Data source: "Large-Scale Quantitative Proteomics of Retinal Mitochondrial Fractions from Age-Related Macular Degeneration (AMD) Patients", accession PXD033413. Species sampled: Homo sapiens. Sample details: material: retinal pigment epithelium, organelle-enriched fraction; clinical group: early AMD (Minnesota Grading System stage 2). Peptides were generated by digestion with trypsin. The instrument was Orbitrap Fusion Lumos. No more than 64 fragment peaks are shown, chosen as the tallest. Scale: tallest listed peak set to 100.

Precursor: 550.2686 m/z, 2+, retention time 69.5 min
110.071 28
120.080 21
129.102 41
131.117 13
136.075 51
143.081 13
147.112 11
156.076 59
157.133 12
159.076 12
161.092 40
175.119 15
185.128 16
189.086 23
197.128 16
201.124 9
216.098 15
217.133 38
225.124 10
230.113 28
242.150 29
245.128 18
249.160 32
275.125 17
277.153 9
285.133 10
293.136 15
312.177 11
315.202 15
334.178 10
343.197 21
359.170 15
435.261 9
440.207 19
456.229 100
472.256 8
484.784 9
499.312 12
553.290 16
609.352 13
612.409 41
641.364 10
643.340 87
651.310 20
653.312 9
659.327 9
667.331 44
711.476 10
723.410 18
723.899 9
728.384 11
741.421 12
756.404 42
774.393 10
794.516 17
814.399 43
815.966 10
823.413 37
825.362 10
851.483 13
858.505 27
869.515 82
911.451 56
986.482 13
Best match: TSPFNLFHH [confident]
Mods: none; Formula: C52H70N14O13; Monoisotopic mass: 1098.5247 Da; Matched intensity: 34%; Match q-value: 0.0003; Observed mass: 1098.523 Da; Termini: one end was not made by the enzyme; Order not fixed by the main ion series: T1-S2
Peaks accounted for: Imm-H 110.071, Imm-F 120.080, y1 156.076, a2 161.092, b2 189.086, y2-H2O 275.125, y4 2+ 277.153, y2 293.136, PFN internal 359.170, y3 440.207, y7 2+ 456.229, PFNL internal 472.256, y4 553.290, y5 667.331, y6 814.399, y7 911.451